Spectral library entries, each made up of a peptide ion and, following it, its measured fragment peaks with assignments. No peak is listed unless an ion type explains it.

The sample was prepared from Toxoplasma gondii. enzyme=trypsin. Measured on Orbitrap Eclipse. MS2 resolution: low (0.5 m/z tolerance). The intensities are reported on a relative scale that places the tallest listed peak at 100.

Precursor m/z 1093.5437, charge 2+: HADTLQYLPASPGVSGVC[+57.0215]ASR
175.20 / 15 y1
181.06 / 8 a2
209.06 / 12 b2
306.14 / 5 b3-H2O
324.15 / 8 b3
407.20 / 4 b4-H2O
425.18 / 6 b4
510.27 / 6 a5
520.25 / 8 b5-H2O
538.33 / 11 b5
666.41 / 18 b6
667.34 / 4 b6 iso1
801.47 / 8 a7
829.46 / 24 b7
830.39 / 7 b7 iso1
914.69 / 12 a8
924.60 / 4 b8-H2O
925.57 / 4 b8-NH3
942.57 / 35 b8
943.62 / 10 b8 iso1
972.56 / 3 y10-NH3
989.58 / 19 y10
990.65 / 5 y10 iso1
1058.71 / 3 y11-H2O
1076.60 / 19 y11
1147.64 / 8 y12
1197.69 / 4 b11
1226.76 / 6 y13-H2O
1244.76 / 100 y13
1245.74 / 35 y13 iso1
1357.81 / 20 y14
1358.72 / 9 y14 iso1
1520.83 / 15 y15
1521.94 / 8 y15 iso1
1631.96 / 4 y16-NH3
1648.90 / 10 y16
1649.93 / 7 y16 iso1
1978.06 / 4 y19
Estimated confidence: 90%